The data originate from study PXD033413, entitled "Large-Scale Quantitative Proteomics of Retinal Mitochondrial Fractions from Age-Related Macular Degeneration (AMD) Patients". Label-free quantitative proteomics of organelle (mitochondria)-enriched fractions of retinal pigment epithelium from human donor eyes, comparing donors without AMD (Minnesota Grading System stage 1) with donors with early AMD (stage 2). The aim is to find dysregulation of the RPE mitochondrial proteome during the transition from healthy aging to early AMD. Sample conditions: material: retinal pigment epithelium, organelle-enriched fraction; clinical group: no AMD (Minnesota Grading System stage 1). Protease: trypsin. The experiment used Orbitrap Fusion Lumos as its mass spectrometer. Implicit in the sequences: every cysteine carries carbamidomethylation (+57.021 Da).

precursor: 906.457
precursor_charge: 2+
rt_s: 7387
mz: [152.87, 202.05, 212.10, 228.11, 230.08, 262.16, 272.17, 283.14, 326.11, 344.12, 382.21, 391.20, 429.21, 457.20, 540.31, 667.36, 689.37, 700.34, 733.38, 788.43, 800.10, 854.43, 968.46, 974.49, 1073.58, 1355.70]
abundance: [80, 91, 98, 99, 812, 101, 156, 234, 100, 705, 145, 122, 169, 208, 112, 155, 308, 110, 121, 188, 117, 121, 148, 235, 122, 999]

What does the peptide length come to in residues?
15 residues in total.

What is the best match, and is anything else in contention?
NDNIPNAVWVWDIQK 99%

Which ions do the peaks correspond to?
  1355.70 y(11)
  230.08 b(2)
  344.12 b(3)
  689.37 y(5)
  283.14 internal PNA
  457.20 b(4)
  788.43 y(6)
  429.21 a(4)
  667.36 internal PNAVWV
  1073.58 y(8)
  326.11 b(3)-H2O
  212.10 internal PN

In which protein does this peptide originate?
WD repeat-containing protein WRAP73 (WRAP73, Q9P2S5), residues 349 to 363.

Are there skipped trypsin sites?
No.

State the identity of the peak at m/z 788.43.
What appears at m/z 788.43 is y(6), namely the last 6 residues (VWDIQK), charge 1+.

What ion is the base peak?
The peak at m/z 1355.70 belongs to y(11), i.e. the last 11 residues (PNAVWVWDIQK), charge 1+.